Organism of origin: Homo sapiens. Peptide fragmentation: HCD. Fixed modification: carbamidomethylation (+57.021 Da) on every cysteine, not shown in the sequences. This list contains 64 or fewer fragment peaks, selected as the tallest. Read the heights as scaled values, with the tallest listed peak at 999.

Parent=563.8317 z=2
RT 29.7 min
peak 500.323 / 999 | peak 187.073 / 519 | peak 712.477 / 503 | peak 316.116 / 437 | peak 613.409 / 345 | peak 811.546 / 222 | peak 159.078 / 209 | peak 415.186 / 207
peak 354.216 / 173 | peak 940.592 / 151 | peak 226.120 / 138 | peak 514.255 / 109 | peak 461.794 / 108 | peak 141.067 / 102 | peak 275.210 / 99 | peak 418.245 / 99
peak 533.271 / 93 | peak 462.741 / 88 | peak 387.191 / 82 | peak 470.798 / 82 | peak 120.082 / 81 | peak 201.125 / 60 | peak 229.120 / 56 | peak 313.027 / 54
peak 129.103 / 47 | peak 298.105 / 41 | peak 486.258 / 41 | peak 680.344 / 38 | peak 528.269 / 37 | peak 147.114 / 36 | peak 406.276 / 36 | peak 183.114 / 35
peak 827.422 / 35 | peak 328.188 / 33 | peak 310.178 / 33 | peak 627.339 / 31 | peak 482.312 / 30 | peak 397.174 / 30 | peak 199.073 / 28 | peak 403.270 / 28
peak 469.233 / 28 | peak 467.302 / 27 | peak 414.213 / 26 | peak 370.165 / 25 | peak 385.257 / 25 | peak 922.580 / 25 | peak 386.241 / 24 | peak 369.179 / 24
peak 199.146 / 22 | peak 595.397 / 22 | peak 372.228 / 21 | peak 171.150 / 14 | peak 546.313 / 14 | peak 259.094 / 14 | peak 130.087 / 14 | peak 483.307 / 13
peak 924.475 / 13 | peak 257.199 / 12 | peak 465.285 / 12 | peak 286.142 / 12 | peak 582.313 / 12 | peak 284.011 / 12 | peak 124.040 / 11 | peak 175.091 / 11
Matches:
#1 GEEVVIPQKK - high
Molecular formula: C50H87N13O16; Share of listed intensity explained: 84%; Cleavages seen: 8 of 9; Source protein: Nucleolin (NCL, P19338); Precursor neutral mass: 1125.649 Da; Residues the ladder does not order: G1-E2
Labelled peaks: 500.323 y4, 187.073 b2, 712.477 y6, 316.116 b3, 613.409 y5, 811.546 y7, 159.078 a2, 415.186 b4, 354.216 int(PQK), 940.592 y8, 226.120 int(PQ), 514.255 b5, 461.794 y8-H2O²⁺, 275.210 y2, 387.191 a4, 470.798 y8²⁺, 201.125 int(EV-CO), 229.120 int(EV), 129.103 y1-H2O, 298.105 b3-H2O, 486.258 a5, 147.114 y1, 406.276 y7²⁺, 328.188 int(EVV), 310.178 int(EVV-H2O), 627.339 b6, 482.312 y4-H2O, 397.174 b4-H2O, 403.270 y3, 467.302 int(IPQK), 385.257 y3-H2O, 922.580 y8-H2O, 386.241 y3-NH3, 199.146 int(VV), 171.150 int(VV-CO), 259.094 int(EE), 130.087 y1-NH3, 257.199 y2-H2O